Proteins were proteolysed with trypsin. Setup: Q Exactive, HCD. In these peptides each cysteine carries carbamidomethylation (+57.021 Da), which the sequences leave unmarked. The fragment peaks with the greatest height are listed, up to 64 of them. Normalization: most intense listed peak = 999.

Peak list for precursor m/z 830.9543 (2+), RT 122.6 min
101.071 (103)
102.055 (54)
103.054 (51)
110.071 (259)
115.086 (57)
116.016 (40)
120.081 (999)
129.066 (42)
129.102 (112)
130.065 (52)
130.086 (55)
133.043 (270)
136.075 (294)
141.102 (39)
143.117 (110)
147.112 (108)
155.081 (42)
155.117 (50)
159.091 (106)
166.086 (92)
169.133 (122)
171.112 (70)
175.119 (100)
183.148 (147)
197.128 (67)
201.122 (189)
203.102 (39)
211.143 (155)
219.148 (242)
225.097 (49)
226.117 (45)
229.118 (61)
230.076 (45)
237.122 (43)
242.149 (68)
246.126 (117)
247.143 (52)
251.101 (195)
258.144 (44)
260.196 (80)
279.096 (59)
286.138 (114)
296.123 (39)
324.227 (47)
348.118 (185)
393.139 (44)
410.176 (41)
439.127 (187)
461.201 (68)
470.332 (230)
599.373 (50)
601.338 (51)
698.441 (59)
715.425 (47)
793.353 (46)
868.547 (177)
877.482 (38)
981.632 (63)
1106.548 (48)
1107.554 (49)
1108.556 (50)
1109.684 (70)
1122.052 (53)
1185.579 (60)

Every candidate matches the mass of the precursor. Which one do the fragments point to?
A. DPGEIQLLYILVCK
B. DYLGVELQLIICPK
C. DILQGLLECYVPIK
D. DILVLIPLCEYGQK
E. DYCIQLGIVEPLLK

DYCIQLGIVEPLLK (E). Matches (b and y ions) = 1 for A, 2 for B, 3 for C, 3 for D and 11 for E.

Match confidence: 99%
Assigned peaks: 136.075 = imm(Y) | 133.043 = imm(C(cam)) | 470.332 = y4 | 251.101 = a2 | 439.127 = b3 | 868.547 = y8 | 129.102 = y1-H2O | 147.112 = y1 | 101.071 = imm(Q) | 260.196 = y2 | 1109.684 = y10 | 981.632 = y9 | 279.096 = b2 | 698.441 = y6 | 130.086 = y1-NH3 | 102.055 = imm(E) | 599.373 = y5 | 324.227 = internal-PLL | 793.353 = b6